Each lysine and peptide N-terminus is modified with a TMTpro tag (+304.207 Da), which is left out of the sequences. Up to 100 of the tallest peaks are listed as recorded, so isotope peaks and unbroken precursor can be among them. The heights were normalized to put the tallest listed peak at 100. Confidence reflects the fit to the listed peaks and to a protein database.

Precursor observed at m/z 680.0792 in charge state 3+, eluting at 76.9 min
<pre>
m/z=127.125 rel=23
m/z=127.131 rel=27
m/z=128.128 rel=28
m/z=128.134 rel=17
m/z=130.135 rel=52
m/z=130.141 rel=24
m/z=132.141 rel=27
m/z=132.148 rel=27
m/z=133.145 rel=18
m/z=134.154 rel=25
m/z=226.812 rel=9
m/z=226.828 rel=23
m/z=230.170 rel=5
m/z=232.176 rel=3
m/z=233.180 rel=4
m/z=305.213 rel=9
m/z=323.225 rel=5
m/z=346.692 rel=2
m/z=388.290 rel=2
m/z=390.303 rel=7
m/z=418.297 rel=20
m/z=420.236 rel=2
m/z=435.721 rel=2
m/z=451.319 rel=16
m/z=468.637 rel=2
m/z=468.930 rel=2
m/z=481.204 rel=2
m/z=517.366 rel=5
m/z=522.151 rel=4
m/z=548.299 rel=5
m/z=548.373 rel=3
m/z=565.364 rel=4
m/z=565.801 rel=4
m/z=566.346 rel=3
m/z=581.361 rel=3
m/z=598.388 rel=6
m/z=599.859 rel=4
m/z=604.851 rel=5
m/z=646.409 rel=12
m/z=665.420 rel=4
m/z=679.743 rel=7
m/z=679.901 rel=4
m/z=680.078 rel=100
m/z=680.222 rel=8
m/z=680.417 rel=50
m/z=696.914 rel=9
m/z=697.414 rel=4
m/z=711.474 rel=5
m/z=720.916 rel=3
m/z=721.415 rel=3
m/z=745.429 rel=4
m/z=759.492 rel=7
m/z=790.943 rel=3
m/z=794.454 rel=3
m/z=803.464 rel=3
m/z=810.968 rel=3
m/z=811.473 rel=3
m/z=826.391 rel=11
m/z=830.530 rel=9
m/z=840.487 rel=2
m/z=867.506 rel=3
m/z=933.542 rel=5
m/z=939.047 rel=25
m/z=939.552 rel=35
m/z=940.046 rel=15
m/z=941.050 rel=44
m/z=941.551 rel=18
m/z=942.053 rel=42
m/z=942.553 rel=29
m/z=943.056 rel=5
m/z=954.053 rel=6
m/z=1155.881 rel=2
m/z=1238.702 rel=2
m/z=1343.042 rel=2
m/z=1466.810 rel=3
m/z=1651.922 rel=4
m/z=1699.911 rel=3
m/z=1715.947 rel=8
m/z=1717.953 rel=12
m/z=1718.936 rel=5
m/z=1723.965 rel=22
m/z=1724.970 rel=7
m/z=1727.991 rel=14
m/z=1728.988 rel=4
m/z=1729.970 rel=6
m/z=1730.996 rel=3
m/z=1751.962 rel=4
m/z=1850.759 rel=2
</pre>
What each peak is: 451.319 is y1 +K, 598.388 is y2 +F, 711.474 is y3 +L, 604.851 is y7²⁺, 696.914 is y9²⁺ +IA, 810.968 is y11²⁺ +VE, 418.297 is b1 +I, 517.366 is b2 +V, 646.409 is b3 +E, 759.492 is b4 +I, 830.530 is b5 +A, 599.859 is b8²⁺ +PRD, 720.916 is b10²⁺ +EL, 794.454 is b11²⁺ +F, 581.361 is y2-NH3, 390.303 is a1, 680.078 is parent³⁺, 305.213 is whole tag, 127.125 is reporter, 127.131 is reporter, 128.128 is reporter, 128.134 is reporter, 130.135 is reporter, 130.141 is reporter, 132.141 is reporter, 132.148 is reporter, 133.145 is reporter, 134.154 is reporter, 680.417 is parent³⁺ M+1, 697.414 is y9²⁺ M+1, 721.415 is b10²⁺ M+1, 811.473 is y11²⁺ M+1
Plausible peptides:
#1 IVEIAPRDELFK 99%
Modified residues: only the fixed ones | Monoisotopic mass: 2037.2120 Da | Precursor error: +1.9 ppm | Matched intensity: 54% | Observed mass: 2037.216 Da | Order not fixed by the main ion series: P6-D8

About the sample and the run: Source species: Bdellovibrio bacteriovorus HD100. Conditions of this sample: strain: HD100 and K-12 MG1655; material: cell pellet; genotype: wild type; medium: Ca/HEPES buffer. Enzymatic digestion was performed using trypsin. Measurements were performed with Orbitrap Fusion Lumos as the instrument.